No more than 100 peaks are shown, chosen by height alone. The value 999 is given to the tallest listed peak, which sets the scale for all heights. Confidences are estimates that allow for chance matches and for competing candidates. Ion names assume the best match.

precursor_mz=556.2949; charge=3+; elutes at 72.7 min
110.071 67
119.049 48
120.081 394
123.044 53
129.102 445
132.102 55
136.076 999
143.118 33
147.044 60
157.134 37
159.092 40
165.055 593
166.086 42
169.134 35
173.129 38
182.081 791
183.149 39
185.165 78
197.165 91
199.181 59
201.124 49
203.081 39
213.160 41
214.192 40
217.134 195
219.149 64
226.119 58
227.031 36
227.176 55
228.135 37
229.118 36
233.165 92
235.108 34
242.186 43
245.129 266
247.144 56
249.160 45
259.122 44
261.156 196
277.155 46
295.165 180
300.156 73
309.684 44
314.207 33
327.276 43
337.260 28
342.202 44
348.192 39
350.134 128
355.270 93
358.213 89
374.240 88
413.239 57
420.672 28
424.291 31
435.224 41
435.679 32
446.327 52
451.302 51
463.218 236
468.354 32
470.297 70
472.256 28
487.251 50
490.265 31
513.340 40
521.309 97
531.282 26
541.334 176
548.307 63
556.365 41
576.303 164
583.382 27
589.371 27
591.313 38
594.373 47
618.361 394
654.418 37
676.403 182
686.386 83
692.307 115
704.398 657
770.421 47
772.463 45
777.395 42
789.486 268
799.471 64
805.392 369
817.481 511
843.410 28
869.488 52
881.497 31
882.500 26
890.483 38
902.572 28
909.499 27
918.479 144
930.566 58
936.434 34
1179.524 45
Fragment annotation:
261.16: y2 +NK
374.24: y3 +I
521.31: y4 +F
618.36: y5 +P
309.68: y5^2+
777.40: y13^2+
805.39: b7
918.48: b8 +L
129.10: y1-H2O
183.15: a2
890.48: a8
358.21: int. PFI
472.26: int. PFIN
692.31: int. PKGYMD
120.08: F immonium
136.08: Y immonium
First choice: IPKGYMDLMPFINK
Reliability: 0.99
Modifications: none; Elemental formula: C78H123N17O19S2; Matched intensity: 32%; Bonds covered: 7 of 13; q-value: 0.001; Precursor neutral mass: 1665.863 Da; Stretches of unproven order: P2-D7, N13-K14

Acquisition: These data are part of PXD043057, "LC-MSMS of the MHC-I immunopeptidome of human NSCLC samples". The sample comes from Homo sapiens. The sample: material: lung tumor tissue; clinical group: non-small cell lung carcinoma; extract: MHC class I immunoprecipitation (W6/32), eluted peptides. The samples were not digested with a protease. Instrument | orbitrap.